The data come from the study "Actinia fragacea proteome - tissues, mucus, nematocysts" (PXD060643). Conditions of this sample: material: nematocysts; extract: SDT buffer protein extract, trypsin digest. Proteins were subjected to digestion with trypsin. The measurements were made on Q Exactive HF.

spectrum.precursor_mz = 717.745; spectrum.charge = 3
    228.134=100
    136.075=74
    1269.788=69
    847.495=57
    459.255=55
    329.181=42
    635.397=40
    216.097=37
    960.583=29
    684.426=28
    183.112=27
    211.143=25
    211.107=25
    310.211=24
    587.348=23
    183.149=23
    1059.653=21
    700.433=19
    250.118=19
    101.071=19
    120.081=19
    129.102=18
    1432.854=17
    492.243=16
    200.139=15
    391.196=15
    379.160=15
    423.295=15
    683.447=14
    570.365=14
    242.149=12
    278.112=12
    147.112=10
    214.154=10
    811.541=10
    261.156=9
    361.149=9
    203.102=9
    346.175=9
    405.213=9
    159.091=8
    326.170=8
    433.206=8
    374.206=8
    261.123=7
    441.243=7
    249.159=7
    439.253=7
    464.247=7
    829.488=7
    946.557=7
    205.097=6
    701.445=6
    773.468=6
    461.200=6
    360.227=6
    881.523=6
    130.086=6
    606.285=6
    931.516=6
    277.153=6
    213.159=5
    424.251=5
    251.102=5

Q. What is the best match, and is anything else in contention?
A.
1. LNYSQLYPIVLFLKPTNK	99%

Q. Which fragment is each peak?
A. 147.112: y1, 261.156: y2, 459.255: y4, 587.348: y5, 700.433: y6, 847.495: y7, 424.251: y7++, 960.583: y8, 1059.653: y9, 1269.788: y11, 635.397: y11++, 1432.854: y12, 773.468: y13++, 228.134: b2, 391.196: b3, 606.285: b5, 129.102: y1-H2O, 130.086: y1-NH3, 441.243: y4-H2O, 829.488: y7-H2O, 211.107: b2-NH3, 461.200: b4-NH3, 200.139: a2, 183.149: internal PI-CO, 211.143: internal PI, 213.159: internal IV, 214.154: internal QL-CO, 216.097: internal SQ, 242.149: internal QL, 249.159: internal LY-CO, 250.118: internal NY-CO, 251.102: internal YS, 261.123: internal YP, 277.153: internal LY, 278.112: internal NY, 310.211: internal PIV, 329.181: internal SQL, 360.227: internal VLF, 361.149: internal YSQ-H2O, 374.206: internal LYP, 379.160: internal YSQ, 405.213: internal QLY, 423.295: internal PIVL, 492.243: internal YSQL, 570.365: internal PIVLF, 683.447: internal PIVLFL, 101.071: imm. Q, 120.081: imm. F, 136.075: imm. Y

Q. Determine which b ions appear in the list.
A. b2, b3 and b5.

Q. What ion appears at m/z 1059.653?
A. Ion y9 is the peak at m/z 1059.653: the last 9 residues (VLFLKPTNK), charge 1+.